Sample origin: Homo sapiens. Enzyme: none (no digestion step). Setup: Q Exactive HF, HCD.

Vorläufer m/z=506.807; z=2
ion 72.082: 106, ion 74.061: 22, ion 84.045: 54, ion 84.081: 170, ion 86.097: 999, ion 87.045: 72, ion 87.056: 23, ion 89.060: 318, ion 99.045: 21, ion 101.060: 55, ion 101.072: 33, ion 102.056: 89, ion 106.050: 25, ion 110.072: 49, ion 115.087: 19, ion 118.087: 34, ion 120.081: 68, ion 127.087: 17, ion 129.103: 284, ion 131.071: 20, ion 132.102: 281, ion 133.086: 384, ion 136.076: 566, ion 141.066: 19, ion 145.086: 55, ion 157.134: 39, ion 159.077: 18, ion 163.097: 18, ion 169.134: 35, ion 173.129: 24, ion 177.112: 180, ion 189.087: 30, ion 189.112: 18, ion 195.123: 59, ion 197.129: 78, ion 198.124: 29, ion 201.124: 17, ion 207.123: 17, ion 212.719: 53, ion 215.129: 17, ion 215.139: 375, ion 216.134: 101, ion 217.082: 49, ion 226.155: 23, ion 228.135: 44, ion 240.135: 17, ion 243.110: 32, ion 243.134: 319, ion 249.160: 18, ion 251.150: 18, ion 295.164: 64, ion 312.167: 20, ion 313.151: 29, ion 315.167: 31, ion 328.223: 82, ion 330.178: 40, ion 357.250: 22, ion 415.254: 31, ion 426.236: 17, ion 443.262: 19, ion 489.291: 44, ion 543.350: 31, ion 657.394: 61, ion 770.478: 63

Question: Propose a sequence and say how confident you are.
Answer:
* LEINSKPVL (near certain, 99%)

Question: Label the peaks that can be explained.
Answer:
72.082	imm V
84.045	imm E-18
84.081	imm K-17
86.097	imm L/I
87.056	imm N
102.056	imm E
132.102	y(1)
215.139	a(2)
243.134	b(2)
312.167	int NSK-18
315.167	int INS
328.223	y(3)
330.178	int NSK
443.262	int INSK
543.350	y(5)
657.394	y(6)
770.478	y(7)

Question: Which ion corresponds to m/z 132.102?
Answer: At m/z 132.102 the ion is y(1), which denotes the last residue (L), charge 1+.